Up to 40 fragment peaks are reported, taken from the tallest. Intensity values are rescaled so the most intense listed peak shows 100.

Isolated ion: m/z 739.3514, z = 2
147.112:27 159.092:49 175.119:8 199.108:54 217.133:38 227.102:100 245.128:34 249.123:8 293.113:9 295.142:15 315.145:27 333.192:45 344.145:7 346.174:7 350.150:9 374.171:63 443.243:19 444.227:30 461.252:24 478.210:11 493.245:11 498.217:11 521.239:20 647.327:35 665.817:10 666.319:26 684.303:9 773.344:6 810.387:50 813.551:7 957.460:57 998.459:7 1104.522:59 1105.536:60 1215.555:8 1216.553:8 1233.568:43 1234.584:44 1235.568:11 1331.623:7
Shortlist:
* FPEFFYWQWK | secure, 99%
Mods: none; Monoisotopic mass: 1476.6867 Da; Error: +1.1 ppm; Share of listed intensity explained: 79%; Protein match: Tetratricopeptide repeat protein (Bd0043, Q6MRN2); Residues whose order the peaks leave open: none
Peak identities:
227.10	internal-PE
374.17	b3
1104.52	y7
957.46	y6
199.11	internal-PE-CO
810.39	y5
159.09	imm W
333.19	y2
1233.57	y8
217.13	a2
647.33	y4
245.13	b2
444.23	y3-NH3
147.11	y1
315.15	internal-WQ
461.25	y3
521.24	b4
295.14	internal-FF
493.25	a4
478.21	internal-YWQ
665.82	y9 2+
684.30	internal-PEFFY
350.15	internal-YW
1216.55	y8-NH3
1215.56	y8-H2O
346.17	a3

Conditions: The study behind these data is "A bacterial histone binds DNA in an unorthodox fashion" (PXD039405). Recorded for this sample: organism: Bdellovibrio bacteriovorus; material: cells; extract: whole cell extract; method: Q Exactive, HCD, 120 min gradient. Cleaved with trypsin. The peptide ions were fragmented by HCD.